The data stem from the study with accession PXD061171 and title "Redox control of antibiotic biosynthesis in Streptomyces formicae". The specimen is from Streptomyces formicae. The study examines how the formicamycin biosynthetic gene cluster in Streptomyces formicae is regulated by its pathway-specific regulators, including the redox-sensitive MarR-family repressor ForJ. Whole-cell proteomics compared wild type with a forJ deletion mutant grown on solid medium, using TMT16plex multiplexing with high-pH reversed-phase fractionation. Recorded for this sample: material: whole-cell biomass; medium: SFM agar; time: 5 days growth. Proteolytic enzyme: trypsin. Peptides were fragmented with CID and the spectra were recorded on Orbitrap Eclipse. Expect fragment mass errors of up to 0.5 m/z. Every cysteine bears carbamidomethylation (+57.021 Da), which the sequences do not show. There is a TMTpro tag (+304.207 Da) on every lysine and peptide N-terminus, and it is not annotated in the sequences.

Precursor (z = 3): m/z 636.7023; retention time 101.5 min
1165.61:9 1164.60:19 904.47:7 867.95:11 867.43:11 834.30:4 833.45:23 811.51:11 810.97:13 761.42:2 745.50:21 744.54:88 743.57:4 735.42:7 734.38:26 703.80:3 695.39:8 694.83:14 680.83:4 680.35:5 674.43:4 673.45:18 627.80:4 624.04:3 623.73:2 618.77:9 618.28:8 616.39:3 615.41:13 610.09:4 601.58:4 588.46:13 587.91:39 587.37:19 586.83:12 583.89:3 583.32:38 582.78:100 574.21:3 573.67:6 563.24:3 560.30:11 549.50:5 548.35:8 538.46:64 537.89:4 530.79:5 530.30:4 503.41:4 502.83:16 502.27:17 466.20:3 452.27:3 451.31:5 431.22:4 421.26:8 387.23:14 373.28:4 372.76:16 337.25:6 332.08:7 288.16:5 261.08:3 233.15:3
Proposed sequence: IAALAPYAVTMDVLR
Probability correct: 99%
Alternatives: -
Molecular formula: C81[13C]7H147N19[15N]2O23S | Error: -1.3 ppm | Matched intensity: 70% | Bond coverage: 10 of 14 | From protein: Ornithine carbamoyltransferase (KY5_6118, A0A291QHZ9) | Species: Streptomyces formicae | Observed mass: 1907.085 Da | Residues the ladder does not order: I1-A3, P6-Y7, T10-M11
Peak labels:
1165.61:9 [y10 13C] 1164.60:19 [y10] 904.47:7 [y8] 867.95:11 [?] 867.43:11 [b14^2] 834.30:4 [y7 13C] 833.45:23 [y7] 811.51:11 [?] 810.97:13 [b13^2] 761.42:2 [b12^2] 745.50:21 [b5 13C] 744.54:88 [b5] 743.57:4 [?] 735.42:7 [y6 13C] 734.38:26 [y6] 703.80:3 [?] 695.39:8 [?] 694.83:14 [b11-H2O^2] 680.83:4 [?] 680.35:5 [?] 674.43:4 [b4 13C] 673.45:18 [b4] 627.80:4 [?] 624.04:3 [?] 623.73:2 [?] 618.77:9 [y11^2] 618.28:8 [?] 616.39:3 [?] 615.41:13 [y5-H2O] 610.09:4 [?] 601.58:4 [?] 588.46:13 [?] 587.91:39 [b9^2] 587.37:19 [?] 586.83:12 [?] 583.89:3 [?] 583.32:38 [?] 582.78:100 [y10^2] 574.21:3 [?] 573.67:6 [?] 563.24:3 [?] 560.30:11 [b3] 549.50:5 [?] 548.35:8 [?] 538.46:64 [b8^2] 537.89:4 [?] 530.79:5 [?] 530.30:4 [?] 503.41:4 [?] 502.83:16 [b7^2] 502.27:17 [y4] 466.20:3 [?] 452.27:3 [?] 451.31:5 [?] 431.22:4 [?] 421.26:8 [?] 387.23:14 [y3] 373.28:4 [?] 372.76:16 [b5^2] 337.25:6 [?] 332.08:7 [?] 288.16:5 [y2] 261.08:3 [?] 233.15:3 [?]